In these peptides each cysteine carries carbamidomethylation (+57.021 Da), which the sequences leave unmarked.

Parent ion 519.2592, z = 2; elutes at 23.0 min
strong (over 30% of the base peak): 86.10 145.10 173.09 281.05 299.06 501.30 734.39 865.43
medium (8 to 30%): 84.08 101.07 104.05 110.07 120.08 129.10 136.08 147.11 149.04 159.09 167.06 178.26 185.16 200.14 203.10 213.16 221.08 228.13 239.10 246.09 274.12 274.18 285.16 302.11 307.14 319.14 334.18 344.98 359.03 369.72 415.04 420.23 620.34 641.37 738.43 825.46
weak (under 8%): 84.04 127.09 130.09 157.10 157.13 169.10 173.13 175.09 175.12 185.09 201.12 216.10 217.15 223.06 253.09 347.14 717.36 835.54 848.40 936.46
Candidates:
1) TAMNTVLCK (confidence 99%)
PTMs: only the fixed ones
Chemical formula: C42H76N12O14S2
Calculated mass: 1036.5045 Da
Error: -0.7 ppm
Explained intensity: 37%
Bonds covered: 7 of 8
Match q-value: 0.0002
Source protein: Acyl-CoA dehydrogenase family member 10 (ACAD10, Q6JQN1)
Species: Homo sapiens
Order not fixed by the main ion series: T5-V6
Matched peaks: 84.08 is imm K-NH3 | 86.10 is imm L/I | 104.05 is imm M | 129.10 is y1-H2O | 130.09 is y1-NH3 | 145.10 is a2 | 147.11 is y1 | 173.09 is b2 | 307.14 is y2 | 347.14 is int MNT | 420.23 is y3 | 620.34 is y5 | 717.36 is y6-NH3 | 734.39 is y6 | 848.40 is y7-NH3 | 865.43 is y7 | 936.46 is y8

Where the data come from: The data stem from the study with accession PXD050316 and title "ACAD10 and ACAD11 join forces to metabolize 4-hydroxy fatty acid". The sample derives from Homo sapiens. The sample: material: cell lysate affinity pull-down; extract: anti-HA pull-down. The proteins underwent trypsin digestion. Fragmentation was carried out by HCD, with Orbitrap Fusion Lumos as the instrument.